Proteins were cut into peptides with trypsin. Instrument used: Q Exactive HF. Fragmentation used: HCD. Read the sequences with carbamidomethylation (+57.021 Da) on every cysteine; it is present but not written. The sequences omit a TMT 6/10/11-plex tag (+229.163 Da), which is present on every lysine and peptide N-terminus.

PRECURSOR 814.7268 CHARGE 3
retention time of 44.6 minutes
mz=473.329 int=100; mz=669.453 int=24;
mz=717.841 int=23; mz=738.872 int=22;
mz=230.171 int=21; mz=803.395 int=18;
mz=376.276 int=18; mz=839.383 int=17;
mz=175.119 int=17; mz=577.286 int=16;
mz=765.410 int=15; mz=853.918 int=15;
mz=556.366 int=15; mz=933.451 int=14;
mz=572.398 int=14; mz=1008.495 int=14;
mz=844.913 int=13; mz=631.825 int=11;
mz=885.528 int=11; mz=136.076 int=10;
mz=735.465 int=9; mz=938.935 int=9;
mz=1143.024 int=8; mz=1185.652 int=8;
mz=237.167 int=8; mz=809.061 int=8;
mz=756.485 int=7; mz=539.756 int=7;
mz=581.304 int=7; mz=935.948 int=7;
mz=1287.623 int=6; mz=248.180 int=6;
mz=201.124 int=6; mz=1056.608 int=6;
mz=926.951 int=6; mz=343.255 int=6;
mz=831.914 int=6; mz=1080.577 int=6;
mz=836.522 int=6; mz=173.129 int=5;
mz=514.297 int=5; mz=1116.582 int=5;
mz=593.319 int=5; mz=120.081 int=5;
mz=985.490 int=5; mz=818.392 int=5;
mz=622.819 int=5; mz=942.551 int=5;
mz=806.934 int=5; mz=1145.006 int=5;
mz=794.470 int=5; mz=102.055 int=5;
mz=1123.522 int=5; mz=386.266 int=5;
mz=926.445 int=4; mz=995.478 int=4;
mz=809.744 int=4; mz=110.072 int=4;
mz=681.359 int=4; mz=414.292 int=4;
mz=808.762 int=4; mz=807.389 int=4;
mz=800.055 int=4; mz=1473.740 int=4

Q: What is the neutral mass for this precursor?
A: M = (m/z − 1.00728) × 3 = 2441.159 Da.

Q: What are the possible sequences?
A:
* MTDTERDQIDQDAQIFMR [firm]

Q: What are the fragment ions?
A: y1 +R (175.12) | y6 (765.41) | y8 +QD (1008.50) | y9 +D (1123.52) | y13++ (818.39) | y15++ +TE (933.45) | b3 +MTD (577.29) | b7++ (539.76) | b10++ +QID (717.84) | b12++ +QD (839.38) | b14++ +AQ (938.94) | b15++ +I (995.48) | immonium E (102.06) | immonium F (120.08) | tag ion (230.17)

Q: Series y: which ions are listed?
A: y1, y6, y8, y9, y13 and y15.

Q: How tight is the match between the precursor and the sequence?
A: The m/z calculates to 814.7245, so the error is +2.8 ppm.

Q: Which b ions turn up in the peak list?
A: b3, b7, b10, b12, b14 and b15.

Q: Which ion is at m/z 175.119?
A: m/z 175.119 = y1; the last residue (R), charge 1+.